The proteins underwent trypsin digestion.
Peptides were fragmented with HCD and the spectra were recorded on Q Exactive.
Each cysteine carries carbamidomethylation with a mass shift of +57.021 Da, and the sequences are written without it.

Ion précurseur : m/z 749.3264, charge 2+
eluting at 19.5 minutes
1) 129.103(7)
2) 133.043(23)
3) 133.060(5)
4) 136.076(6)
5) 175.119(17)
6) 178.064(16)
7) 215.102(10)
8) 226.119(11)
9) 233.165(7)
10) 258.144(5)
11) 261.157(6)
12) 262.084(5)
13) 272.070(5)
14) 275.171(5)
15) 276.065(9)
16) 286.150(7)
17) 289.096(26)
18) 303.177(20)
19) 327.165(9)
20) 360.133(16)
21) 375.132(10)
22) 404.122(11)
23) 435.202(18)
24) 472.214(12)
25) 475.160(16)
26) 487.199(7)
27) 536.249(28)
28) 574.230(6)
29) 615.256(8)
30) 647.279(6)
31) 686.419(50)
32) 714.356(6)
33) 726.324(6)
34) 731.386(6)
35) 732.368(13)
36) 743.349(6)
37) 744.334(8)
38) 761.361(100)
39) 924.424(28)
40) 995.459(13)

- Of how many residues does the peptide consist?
  It contains 12 residues.

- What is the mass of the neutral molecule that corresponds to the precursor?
  A neutral mass of 1496.638 Da follows from (m/z − 1.00728) × 2.

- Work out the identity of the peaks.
  275.17 y2 +QK | 435.20 y3 +C | 536.25 y4 +T | 761.36 y6 +PQ | 924.42 y7 +Y | 995.46 y8 +A | 215.10 b2 +VD | 375.13 b3 +C | 574.23 b5 +QA | 129.10 y1-H2O | 258.14 y2-NH3 | 647.28 y5-NH3 | 743.35 y6-H2O | 744.33 y6-NH3 | 226.12 internal PQ | 262.08 internal TC | 276.07 internal DC | 289.10 internal CQ | 327.17 internal PQT | 360.13 internal CQA | 404.12 internal DCQ | 475.16 internal DCQA | 487.20 internal PQTC | 615.26 internal PQTCQ | 133.04 imm(C(cam)) | 136.08 imm(Y)

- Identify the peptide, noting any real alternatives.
  1. VDCQAYPQTCQK	0.99

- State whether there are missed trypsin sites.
  No missed sites.

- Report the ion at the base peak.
  The peak at m/z 761.361 comes from y6, that is, the last 6 residues (PQTCQK), charge 1+.

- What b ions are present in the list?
  b2, b3 and b5.